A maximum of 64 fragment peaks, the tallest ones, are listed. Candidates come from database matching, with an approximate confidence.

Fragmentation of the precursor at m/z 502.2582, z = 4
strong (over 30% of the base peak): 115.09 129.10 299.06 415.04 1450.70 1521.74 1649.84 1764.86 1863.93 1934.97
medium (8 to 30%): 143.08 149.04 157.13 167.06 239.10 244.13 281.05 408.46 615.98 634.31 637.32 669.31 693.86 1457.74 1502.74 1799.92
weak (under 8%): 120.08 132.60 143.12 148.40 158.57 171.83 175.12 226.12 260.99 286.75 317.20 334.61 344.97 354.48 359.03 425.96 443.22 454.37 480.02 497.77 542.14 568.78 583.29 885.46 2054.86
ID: AAVDKALSNNM(ox)TRDTLNR (confidence 99%)
Modified residues: oxidation on M11
Error: +1.3 ppm
Matched intensity: 51%
Bond coverage: 9 of 17
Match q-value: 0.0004
From protein: Probable transcriptional regulatory protein YebC (yebC, P0A8A0)
Position in protein: 51-68
Protein's organism: Escherichia coli
Neutral mass: 2005.004 Da
Order not fixed by the main ion series: S8-N9, N10-N17
Matched peaks: {"115.09": "a2", "143.08": "b2", "175.12": "y1", "244.13": "internal DK", "568.78": "y9(2+)", "637.32": "y11-CH4SO(2+)", "669.31": "y11(2+)", "1450.70": "y12", "1457.74": "y13-CH4SO", "1521.74": "y13", "1649.84": "y14", "1764.86": "y15", "1799.92": "y16-CH4SO", "1863.93": "y16", "1934.97": "y17"}

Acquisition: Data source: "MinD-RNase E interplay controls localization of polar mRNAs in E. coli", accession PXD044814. In terms of species, the sample is from Escherichia coli. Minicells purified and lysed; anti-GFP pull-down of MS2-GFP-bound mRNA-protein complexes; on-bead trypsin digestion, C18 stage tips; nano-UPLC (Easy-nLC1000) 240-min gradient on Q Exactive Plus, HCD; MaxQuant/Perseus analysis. Sample details: strain: chi1488 (minicell-producing); material: minicells (cell poles); extract: anti-GFP pull-down of MS2-GFP-bound RNA, on-bead tryptic digest. Cleavage enzyme: trypsin. The mass spectrometer was Q Exactive Plus. Peaks come from MaxQuant's processed lists, in which most multiply charged fragments are given as 1+.